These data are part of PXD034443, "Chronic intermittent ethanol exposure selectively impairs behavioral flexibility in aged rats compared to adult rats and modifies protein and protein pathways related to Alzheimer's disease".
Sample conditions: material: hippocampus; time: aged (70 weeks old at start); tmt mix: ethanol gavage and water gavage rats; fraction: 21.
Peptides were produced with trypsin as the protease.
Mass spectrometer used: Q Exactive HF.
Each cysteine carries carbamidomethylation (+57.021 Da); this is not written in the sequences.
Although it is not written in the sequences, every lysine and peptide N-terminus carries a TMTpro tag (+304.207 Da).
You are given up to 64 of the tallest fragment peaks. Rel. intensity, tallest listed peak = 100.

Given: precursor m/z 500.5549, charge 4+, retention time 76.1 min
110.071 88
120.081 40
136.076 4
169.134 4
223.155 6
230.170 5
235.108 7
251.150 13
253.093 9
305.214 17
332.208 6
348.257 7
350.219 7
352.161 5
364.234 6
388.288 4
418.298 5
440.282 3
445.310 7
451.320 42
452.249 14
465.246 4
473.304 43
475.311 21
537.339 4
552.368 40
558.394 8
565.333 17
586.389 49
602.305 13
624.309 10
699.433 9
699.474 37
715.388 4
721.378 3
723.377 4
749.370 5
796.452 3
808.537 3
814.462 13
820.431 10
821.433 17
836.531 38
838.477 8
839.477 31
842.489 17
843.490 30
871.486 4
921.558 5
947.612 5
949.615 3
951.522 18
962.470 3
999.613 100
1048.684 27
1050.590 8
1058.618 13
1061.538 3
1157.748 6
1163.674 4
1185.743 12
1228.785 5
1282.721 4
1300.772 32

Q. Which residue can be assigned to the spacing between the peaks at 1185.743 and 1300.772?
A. For a gap of 115.029, the match is aspartate (D), with residue mass 115.027.

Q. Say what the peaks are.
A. 451.320 is y1 +K | 552.368 is y2 +T | 699.433 is y3 +F | 350.219 is y3^2 | 814.462 is y4 +D | 951.522 is y5 +H | 1050.590 is y6 +V | 1163.674 is y7 +L | 473.304 is b2 +PA | 586.389 is b3 +L | 699.474 is b4 +L | 836.531 is b5 +H | 949.615 is b6 +L | 475.311 is b6^2 | 1048.684 is b7 +V | 1185.743 is b8 +H | 1300.772 is b9 +D | 796.452 is y4-H2O | 1282.721 is y8-H2O | 445.310 is a2 | 558.394 is a3 | 808.537 is a5 | 1157.748 is a8 | 223.155 is internal-LH-CO | 251.150 is internal-LH | 253.093 is internal-HD | 352.161 is internal-VHD | 364.234 is internal-LLH | 465.246 is internal-LVHD | 110.071 is immonium H | 120.081 is immonium F | 305.214 is whole tag

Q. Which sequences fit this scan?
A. PALLHLVHDFTK
Conf.: 0.99

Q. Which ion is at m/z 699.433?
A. Ion y3 is the peak at m/z 699.433: the last 3 residues (FTK), charge 1+.